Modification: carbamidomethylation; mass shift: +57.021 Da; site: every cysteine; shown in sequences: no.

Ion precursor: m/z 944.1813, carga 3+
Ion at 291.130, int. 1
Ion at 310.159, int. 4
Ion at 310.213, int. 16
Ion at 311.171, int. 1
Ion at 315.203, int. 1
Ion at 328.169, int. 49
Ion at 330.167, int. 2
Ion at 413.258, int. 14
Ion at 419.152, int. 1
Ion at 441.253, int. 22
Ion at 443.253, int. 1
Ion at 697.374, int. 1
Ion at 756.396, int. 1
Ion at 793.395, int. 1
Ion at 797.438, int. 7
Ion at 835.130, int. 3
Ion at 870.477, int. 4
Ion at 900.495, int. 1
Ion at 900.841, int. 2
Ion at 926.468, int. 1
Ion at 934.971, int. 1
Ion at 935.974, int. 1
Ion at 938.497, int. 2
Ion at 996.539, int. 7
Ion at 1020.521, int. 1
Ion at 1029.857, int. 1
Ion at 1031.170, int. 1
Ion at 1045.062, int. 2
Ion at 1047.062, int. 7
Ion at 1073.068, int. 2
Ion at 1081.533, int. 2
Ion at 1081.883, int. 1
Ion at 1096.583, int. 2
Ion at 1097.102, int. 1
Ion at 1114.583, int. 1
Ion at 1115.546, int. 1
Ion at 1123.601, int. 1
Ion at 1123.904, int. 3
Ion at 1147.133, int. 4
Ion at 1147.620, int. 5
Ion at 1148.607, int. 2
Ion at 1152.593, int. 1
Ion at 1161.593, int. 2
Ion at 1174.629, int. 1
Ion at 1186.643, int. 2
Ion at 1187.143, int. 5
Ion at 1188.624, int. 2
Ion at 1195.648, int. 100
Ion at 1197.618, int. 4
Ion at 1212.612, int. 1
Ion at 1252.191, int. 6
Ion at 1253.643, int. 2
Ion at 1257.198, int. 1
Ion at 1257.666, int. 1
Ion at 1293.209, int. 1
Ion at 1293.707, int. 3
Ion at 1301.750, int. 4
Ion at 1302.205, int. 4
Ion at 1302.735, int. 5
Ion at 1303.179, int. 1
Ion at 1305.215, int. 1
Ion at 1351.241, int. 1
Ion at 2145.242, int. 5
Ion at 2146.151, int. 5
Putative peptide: MPVIPTVTPTGLVLKEGERK(+226.08)PDAR [20%]; else MPVIPTVTPTGLVLK(+226.08)EGERKPDAR [15%]; else none of these [65%]
Observed mass: 2829.522 Da
Assigned peaks (first sequence):
Ion at 291.130, int. 1 unassigned
Ion at 310.159, int. 4 b(3)-H2O
Ion at 310.213, int. 16 internal PVI
Ion at 311.171, int. 1 unassigned
Ion at 315.203, int. 1 unassigned
Ion at 328.169, int. 49 b(3)
Ion at 330.167, int. 2 unassigned
Ion at 413.258, int. 14 a(4)
Ion at 419.152, int. 1 unassigned
Ion at 441.253, int. 22 b(4)
Ion at 443.253, int. 1 unassigned
Ion at 697.374, int. 1 unassigned
Ion at 756.396, int. 1 unassigned
Ion at 793.395, int. 1 unassigned
Ion at 797.438, int. 7 unassigned
Ion at 835.130, int. 3 y(21)+++
Ion at 870.477, int. 4 unassigned
Ion at 900.495, int. 1 unassigned
Ion at 900.841, int. 2 unassigned
Ion at 926.468, int. 1 unassigned
Ion at 934.971, int. 1 unassigned
Ion at 935.974, int. 1 unassigned
Ion at 938.497, int. 2 unassigned
Ion at 996.539, int. 7 y(16)++
Ion at 1020.521, int. 1 unassigned
Ion at 1029.857, int. 1 unassigned
Ion at 1031.170, int. 1 unassigned
Ion at 1045.062, int. 2 unassigned
Ion at 1047.062, int. 7 y(17)++
Ion at 1073.068, int. 2 unassigned
Ion at 1081.533, int. 2 unassigned
Ion at 1081.883, int. 1 unassigned
Ion at 1096.583, int. 2 unassigned
Ion at 1097.102, int. 1 unassigned
Ion at 1114.583, int. 1 unassigned
Ion at 1115.546, int. 1 unassigned
Ion at 1123.601, int. 1 unassigned
Ion at 1123.904, int. 3 unassigned
Ion at 1147.133, int. 4 unassigned
Ion at 1147.620, int. 5 unassigned
Ion at 1148.607, int. 2 unassigned
Ion at 1152.593, int. 1 unassigned
Ion at 1161.593, int. 2 unassigned
Ion at 1174.629, int. 1 unassigned
Ion at 1186.643, int. 2 y(20)-H2O++
Ion at 1187.143, int. 5 y(20)-H2O++ M+1
Ion at 1188.624, int. 2 unassigned
Ion at 1195.648, int. 100 y(20)++
Ion at 1197.618, int. 4 unassigned
Ion at 1212.612, int. 1 unassigned
Ion at 1252.191, int. 6 y(21)++
Ion at 1253.643, int. 2 unassigned
Ion at 1257.198, int. 1 unassigned
Ion at 1257.666, int. 1 unassigned
Ion at 1293.209, int. 1 b(22)++
Ion at 1293.707, int. 3 b(22)++ M+1
Ion at 1301.750, int. 4 unassigned
Ion at 1302.205, int. 4 unassigned
Ion at 1302.735, int. 5 unassigned
Ion at 1303.179, int. 1 unassigned
Ion at 1305.215, int. 1 unassigned
Ion at 1351.241, int. 1 unassigned
Ion at 2145.242, int. 5 unassigned
Ion at 2146.151, int. 5 unassigned

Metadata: Species of origin: Myxococcus xanthus. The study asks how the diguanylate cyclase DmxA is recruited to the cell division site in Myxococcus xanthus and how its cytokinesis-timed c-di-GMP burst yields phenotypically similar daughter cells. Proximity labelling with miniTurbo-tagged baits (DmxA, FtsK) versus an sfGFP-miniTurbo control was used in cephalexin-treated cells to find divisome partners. Peptides were generated by digestion with trypsin. Mass spectrometer: Orbitrap Exploris 480. Fragmentation method: HCD.